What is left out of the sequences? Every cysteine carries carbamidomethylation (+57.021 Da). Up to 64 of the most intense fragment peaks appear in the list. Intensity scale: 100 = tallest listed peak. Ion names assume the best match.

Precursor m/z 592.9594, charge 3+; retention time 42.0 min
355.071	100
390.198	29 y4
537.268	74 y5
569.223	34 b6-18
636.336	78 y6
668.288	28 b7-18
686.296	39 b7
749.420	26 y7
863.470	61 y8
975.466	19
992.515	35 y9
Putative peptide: EDDGGLVVENLVFGGEK (high)
Molecular formula: C77H121N19O29 | Calculated mass: 1775.8578 Da | Mass error: -0.8 ppm | Cleavages seen: 7 of 16 | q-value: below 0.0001 | Neutral mass: 1775.856 Da

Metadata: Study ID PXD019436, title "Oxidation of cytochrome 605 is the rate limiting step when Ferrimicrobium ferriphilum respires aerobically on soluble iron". Organism: Ferrimicrobium acidiphilum DSM 19497. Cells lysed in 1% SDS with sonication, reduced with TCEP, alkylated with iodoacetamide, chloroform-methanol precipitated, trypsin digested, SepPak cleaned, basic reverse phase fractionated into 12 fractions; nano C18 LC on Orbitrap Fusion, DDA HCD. Experimental condition: strain: DSM 19497; material: cells. Digestion enzyme: trypsin. The instrument in this experiment was Orbitrap Fusion; ions were fragmented by HCD.